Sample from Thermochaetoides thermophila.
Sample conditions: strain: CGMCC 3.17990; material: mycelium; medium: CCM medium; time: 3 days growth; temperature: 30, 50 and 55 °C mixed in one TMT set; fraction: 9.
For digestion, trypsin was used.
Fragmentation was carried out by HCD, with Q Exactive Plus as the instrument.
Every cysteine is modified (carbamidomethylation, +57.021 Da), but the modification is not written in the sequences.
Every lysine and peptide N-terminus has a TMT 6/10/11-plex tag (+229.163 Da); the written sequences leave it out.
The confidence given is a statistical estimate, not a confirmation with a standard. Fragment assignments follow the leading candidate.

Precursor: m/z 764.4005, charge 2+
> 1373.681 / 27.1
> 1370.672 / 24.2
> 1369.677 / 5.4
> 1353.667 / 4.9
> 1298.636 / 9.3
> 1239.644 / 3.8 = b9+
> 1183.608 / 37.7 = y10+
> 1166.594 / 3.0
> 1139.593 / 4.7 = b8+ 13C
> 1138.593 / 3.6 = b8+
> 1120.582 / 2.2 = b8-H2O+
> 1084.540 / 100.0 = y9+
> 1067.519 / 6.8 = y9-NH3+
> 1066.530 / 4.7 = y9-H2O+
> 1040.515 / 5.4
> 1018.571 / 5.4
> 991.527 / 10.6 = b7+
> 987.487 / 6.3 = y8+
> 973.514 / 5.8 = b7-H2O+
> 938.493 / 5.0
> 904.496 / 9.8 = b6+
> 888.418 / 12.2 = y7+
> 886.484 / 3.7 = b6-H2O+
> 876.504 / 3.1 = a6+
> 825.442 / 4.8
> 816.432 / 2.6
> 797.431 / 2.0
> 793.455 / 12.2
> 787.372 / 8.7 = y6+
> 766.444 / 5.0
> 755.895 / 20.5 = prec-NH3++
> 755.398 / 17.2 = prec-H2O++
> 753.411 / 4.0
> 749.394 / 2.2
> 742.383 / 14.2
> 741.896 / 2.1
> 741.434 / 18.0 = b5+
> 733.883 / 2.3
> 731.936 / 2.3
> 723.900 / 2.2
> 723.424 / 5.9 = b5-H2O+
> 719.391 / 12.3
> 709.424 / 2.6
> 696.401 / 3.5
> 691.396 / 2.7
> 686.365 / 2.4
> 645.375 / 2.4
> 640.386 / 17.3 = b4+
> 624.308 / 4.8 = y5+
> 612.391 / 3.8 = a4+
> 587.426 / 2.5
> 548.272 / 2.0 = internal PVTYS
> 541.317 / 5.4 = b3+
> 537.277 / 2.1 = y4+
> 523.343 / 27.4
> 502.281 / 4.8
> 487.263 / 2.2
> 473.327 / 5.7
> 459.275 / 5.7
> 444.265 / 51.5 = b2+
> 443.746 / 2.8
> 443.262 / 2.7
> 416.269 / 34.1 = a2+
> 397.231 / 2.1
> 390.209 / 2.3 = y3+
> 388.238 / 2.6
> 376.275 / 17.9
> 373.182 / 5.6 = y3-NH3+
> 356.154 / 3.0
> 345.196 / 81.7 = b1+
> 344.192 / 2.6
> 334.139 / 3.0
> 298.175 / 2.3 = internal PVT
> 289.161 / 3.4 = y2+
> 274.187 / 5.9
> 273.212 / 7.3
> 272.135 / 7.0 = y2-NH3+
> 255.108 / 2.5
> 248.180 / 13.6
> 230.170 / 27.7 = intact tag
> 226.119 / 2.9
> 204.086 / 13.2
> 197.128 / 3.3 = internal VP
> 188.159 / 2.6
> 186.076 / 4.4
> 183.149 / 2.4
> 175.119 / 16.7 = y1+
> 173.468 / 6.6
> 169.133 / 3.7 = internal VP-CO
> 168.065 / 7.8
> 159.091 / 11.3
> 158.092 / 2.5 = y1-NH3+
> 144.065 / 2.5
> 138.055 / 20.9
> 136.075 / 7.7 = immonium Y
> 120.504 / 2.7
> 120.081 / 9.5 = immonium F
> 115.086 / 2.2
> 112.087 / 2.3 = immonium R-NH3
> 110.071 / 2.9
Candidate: DVPVTYSFTNR
Confidence in the match: 0.99
Not ruled out: -
Molecular formula: C66[13C]4H107N16[15N]O21
Monoisotopic mass: 1526.7932 Da
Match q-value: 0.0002
Protein match: nicotinate phosphoribosyltransferase (CTHT_0058370, G0SCT6)
Residues: 36-46
Order not shown by the fragments: none